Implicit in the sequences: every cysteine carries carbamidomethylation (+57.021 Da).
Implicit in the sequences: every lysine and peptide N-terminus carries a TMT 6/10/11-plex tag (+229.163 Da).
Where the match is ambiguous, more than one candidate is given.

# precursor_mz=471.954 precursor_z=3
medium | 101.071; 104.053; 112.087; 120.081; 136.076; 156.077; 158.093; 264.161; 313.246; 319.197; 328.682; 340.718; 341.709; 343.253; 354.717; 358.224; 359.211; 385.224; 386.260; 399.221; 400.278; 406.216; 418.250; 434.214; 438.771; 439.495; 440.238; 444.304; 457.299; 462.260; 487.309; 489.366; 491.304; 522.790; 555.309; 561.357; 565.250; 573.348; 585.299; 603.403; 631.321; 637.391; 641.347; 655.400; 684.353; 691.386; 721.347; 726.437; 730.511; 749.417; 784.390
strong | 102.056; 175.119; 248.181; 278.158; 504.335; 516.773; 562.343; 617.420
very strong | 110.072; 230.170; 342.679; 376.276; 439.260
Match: STHEILQK 0.99
Modifications: only the fixed ones
Formula: C57[13C]8H110N14[15N]2O18
Monoisotopic mass: 1412.8393 Da
Matched intensity: 45%
Bond coverage: 6 of 7
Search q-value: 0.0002
Matched peaks: y1 at 376.276, y2 at 504.335, y3 at 617.420, b2 at 418.250, b3 at 555.309, b3 2+ at 278.158, b4 at 684.353, b4 2+ at 342.679, b5 2+ at 399.221, y2-NH3 at 487.309, Imm-Q at 101.071, Imm-E at 102.056, Imm-H at 110.072, cleaved tag at 230.170

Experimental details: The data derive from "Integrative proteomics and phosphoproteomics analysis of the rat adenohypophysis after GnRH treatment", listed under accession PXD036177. The analysed material came from Rattus norvegicus. The protease used was trypsin. Run on Q Exactive HF, fragmented with HCD.